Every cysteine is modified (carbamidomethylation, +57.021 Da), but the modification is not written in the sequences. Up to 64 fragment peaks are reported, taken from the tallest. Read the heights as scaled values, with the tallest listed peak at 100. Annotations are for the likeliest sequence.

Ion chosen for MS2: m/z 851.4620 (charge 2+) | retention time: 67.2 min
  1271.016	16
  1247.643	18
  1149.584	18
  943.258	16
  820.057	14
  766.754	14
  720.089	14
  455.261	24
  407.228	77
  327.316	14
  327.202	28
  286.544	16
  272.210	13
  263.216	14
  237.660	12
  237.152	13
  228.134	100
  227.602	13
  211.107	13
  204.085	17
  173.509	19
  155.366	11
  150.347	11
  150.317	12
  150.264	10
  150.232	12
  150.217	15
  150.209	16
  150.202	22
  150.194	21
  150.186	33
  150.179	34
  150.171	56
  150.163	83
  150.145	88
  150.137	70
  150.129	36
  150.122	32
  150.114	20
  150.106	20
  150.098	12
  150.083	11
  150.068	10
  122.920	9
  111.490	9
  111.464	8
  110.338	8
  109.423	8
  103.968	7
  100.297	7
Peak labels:
228.134 b2
407.228 y3
327.202 b3
455.261 b4
211.107 b2-NH3
Potential peptides:
1) VQVQVNEQSVALPYK - 90%
Mods: none | Chemical formula: C76H124N20O24 | Precursor error: -0.2 ppm | Bonds covered: 4 of 14 | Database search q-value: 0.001 | Order not fixed by the main ion series: V1-Q2, V5-L12, P13-K15

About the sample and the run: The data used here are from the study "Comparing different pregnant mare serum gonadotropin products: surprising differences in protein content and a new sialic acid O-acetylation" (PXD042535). The specimen is from Equus caballus. The sample: material: pregnant mare serum gonadotropin product; product: company C. Protease used: trypsin. Analysis was carried out on Q Exactive.